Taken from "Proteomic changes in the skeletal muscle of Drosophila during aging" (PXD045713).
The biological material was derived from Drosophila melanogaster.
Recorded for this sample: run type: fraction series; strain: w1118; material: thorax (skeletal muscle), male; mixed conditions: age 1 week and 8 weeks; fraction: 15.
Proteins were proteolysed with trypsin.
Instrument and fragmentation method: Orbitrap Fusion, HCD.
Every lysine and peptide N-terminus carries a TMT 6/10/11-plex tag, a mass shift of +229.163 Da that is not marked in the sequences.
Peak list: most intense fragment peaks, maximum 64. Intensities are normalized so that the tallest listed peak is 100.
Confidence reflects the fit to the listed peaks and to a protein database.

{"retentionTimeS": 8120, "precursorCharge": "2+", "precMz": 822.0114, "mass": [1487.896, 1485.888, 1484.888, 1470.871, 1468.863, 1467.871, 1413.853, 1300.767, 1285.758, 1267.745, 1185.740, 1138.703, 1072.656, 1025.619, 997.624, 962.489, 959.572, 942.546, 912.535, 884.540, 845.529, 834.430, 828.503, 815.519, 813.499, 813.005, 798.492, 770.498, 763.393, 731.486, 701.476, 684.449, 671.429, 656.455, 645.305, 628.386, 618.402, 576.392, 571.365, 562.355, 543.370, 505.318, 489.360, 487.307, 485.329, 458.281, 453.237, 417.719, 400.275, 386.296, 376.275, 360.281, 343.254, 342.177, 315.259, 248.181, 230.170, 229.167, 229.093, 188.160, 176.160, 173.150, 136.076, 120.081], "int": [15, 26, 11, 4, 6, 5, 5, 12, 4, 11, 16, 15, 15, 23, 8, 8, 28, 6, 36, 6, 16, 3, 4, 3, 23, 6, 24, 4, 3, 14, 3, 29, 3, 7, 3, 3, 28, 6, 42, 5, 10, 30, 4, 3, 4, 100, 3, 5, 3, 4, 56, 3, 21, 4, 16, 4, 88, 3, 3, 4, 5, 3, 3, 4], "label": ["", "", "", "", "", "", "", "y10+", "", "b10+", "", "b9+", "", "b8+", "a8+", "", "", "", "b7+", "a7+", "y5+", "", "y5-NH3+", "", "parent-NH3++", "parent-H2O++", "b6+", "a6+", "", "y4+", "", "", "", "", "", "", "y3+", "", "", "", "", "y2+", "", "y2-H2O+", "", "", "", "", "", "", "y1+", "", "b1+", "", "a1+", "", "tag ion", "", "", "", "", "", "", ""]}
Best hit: ILVGGENLLEK (confident)
Modifications: only the fixed ones
Elemental formula: C69[13C]8H133N15[15N]2O21
Explained intensity: 51%
Source protein: Kinesin-like protein (Klp64D, Q9VRK9)